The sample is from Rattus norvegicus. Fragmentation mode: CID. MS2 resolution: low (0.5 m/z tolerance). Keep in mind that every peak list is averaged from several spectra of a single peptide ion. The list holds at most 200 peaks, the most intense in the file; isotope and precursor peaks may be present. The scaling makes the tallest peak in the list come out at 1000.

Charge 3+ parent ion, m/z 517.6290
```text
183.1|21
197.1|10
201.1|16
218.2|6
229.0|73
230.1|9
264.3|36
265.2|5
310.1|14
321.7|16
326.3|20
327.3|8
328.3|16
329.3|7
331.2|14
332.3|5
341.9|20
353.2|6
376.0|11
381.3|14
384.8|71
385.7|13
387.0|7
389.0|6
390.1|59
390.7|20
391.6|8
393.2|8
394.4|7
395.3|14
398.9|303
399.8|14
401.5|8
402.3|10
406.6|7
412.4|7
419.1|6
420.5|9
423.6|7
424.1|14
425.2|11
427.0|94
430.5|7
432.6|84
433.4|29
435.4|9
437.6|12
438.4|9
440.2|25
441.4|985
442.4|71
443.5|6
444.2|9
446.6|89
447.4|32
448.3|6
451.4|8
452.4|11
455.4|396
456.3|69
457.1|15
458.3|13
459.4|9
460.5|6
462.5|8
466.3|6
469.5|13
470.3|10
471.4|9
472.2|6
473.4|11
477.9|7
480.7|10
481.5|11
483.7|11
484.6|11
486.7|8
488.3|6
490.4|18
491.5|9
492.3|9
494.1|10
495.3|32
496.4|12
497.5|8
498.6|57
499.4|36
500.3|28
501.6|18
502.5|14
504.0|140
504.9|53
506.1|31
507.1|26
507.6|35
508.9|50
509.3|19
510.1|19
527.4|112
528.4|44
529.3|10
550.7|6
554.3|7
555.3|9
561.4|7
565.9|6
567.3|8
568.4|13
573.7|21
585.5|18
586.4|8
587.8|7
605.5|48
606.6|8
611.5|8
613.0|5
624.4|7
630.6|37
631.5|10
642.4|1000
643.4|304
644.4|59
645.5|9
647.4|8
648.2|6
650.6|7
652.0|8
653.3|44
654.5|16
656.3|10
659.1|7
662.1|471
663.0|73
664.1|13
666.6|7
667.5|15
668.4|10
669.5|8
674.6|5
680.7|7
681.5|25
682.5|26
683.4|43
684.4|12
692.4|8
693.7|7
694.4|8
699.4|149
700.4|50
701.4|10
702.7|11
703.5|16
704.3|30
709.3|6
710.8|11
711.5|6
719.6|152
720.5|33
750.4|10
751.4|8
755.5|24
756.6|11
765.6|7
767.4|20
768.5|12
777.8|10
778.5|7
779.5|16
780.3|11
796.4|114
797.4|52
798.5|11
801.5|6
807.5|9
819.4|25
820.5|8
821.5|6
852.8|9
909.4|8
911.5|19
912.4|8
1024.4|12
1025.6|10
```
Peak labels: 699.4 = y6, 796.4 = y7 +P, 398.9 = y7++, 455.4 = y8++ +I, 662.1 = y12++, 229.0 = b2 +DL, 642.4 = b6, 755.5 = b7 +I, 427.0 = b8++ +P, 446.6 = y8-NH3++ or y8-H2O++, 643.4 = b6 13C, 700.4 = y6 13C, 756.6 = b7 13C, 797.4 = y7 13C
Suggested sequence: DLKDLGIPKVGHMK
Confidence in the match: near certain, 98%
PTMs: none
Calculated mass: 1549.8650 Da
Share of listed intensity explained: 43%
Backbone bonds with an ion: 4 of 13
Order not fixed by the main ion series: D1-L2, K3-G6, K9-K14